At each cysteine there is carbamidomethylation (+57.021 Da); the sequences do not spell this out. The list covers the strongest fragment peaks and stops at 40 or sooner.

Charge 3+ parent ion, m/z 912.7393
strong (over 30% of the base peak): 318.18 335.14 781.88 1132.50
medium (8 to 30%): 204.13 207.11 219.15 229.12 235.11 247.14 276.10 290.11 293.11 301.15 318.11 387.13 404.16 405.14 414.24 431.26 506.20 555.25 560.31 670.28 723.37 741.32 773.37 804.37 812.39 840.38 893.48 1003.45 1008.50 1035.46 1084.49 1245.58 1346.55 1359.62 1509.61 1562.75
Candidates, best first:
* NGYSFVEFDDPRDADDAVYELNGK (90%)
Modified residues: none; Elemental formula: C120H170N30O44; Error: -1.0 ppm; Intensity explained: 71%; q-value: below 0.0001; Neutral mass: 2735.196 Da; Order not shown by the fragments: N1-Y3, S4-F5, V6-D10, P11-D15, A17-V18, G23-K24
Fragment assignments:
ion	m/z
y2	204.13
internal-SF-28	207.11
internal-FV-28	219.15
internal-VE	229.12
internal-SF	235.11
internal-FV	247.14
internal-YE	293.11
y3-17	301.15
b3-17	318.11
y3	318.18
b3	335.14
b4-18	404.16
b4-17	405.14
y4-17	414.24
y4	431.26
internal-PRDAD	555.25
y5	560.31
internal-PRDADD	670.28
y6	723.37
y14-17(2+)	773.37
y14(2+)	781.88
y8	893.48
y9	1008.50
y19(2+)	1084.49
y14	1562.75

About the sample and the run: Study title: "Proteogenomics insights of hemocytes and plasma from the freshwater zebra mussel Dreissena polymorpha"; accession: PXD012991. The biological source of the sample is Dreissena polymorpha. For digestion, trypsin was used. Instrument for these spectra: Q Exactive.